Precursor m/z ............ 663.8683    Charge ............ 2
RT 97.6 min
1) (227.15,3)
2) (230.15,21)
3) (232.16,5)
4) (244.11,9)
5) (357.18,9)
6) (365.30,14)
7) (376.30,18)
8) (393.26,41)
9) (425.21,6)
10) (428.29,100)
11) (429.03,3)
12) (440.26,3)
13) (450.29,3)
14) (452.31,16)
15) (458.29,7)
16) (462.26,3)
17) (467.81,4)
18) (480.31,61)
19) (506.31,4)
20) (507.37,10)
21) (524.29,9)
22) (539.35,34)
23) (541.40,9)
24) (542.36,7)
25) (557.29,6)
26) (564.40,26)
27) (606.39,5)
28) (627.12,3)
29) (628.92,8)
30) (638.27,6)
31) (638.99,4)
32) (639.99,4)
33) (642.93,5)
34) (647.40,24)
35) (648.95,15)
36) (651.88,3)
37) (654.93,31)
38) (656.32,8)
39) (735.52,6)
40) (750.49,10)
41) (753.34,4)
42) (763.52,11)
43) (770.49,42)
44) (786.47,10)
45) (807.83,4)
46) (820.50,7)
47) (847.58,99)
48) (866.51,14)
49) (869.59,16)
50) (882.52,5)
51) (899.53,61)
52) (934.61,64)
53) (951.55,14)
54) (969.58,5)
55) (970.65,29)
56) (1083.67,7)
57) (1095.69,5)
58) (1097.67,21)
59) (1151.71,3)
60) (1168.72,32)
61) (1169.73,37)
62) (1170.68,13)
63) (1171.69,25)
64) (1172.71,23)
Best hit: (+229.16)-YSPWGMK(+229.16), near certain
Theoretical neutral mass: 1325.7208 Da
Matched intensity: 39%
Bonds covered: 6 of 6
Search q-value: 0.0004
Residues the ladder does not order: none
What each peak is: [(365.30, "a1"), (376.30, "y1"), (393.26, "b1"), (452.31, "a2"), (462.26, "b2-H2O"), (467.81, "y6++"), (480.31, "b2"), (507.37, "y2"), (564.40, "y3"), (654.93, "precursor-H2O++"), (735.52, "a4"), (750.49, "y4"), (763.52, "b4"), (820.50, "b5"), (847.58, "y5"), (934.61, "y6"), (951.55, "b6")]

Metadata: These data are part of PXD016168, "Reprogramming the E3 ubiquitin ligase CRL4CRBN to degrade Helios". Organism: Homo sapiens. The study develops small-molecule molecular glues that reprogram the CRL4-CRBN E3 ligase to degrade the Treg transcription factor Helios. Global proteomics in Jurkat cells treated with DMSO (triplicate) or 1 µM of compound ALV1 or ALV2 for 4 hours assesses degradation selectivity, with all conditions multiplexed in one TMT 11-plex pool analysed as 24 fractions. Sample details: run type: fraction series; strain: Jurkat; material: cells; health: T-cell acute lymphoblastic leukemia cell line; time: 4 hours; tmt channels: vehicle (DMSO) x3, ALV1 1 µM, ALV2 1 µM; fraction: 17. Enzyme used for proteolysis: trypsin. For these measurements the instrument was Orbitrap Fusion Lumos and fragmentation was done by CID. MS2 resolution: low (0.5 m/z tolerance).